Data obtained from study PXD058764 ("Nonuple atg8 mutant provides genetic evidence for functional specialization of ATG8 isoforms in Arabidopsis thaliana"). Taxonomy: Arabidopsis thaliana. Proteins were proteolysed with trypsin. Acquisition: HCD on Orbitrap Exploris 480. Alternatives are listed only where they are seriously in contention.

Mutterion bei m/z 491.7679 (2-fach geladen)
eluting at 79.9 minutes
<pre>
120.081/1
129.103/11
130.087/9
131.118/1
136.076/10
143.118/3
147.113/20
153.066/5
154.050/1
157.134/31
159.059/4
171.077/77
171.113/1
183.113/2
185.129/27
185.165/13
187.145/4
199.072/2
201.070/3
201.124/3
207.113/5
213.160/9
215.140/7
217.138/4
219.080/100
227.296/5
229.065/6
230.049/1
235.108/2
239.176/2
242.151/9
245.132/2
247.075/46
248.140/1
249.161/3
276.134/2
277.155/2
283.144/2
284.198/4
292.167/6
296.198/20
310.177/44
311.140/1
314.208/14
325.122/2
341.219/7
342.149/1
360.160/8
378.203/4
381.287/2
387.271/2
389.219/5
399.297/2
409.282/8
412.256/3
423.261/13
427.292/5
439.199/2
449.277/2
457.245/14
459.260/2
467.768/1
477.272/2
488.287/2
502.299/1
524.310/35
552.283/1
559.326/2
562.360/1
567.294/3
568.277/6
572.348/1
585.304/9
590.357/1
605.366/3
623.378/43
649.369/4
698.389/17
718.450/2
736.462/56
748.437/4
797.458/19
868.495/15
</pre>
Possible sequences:
* DMLVTLYK (confidence 0.99)
Error: +0.8 ppm
Share of listed intensity explained: 61%
Observed mass: 981.521 Da
Order not fixed by the main ion series: D1-M2
Identified fragments:
ion	m/z
y1	147.113
y2	310.177
y3	423.261
y4	524.310
y5	623.378
y6	736.462
b2	247.075
b3	360.160
y1-18	129.103
y1-17	130.087
y2-18	292.167
y5-18	605.366
y6-18	718.450
b2-18	229.065
b3-18	342.149
a2	219.080
VT-18 internal	183.113
LV-28 internal	185.165
TL-28 internal	187.145
VT internal	201.124
LV internal	213.160
TL internal	215.140
ML-28 internal	217.138
ML internal	245.132
LY-28 internal	249.161
LY internal	277.155
LVT-18 internal	296.198
LVT internal	314.208
TLY internal	378.203
LVTL internal	427.292
VTLY internal	477.272
Y immonium	136.076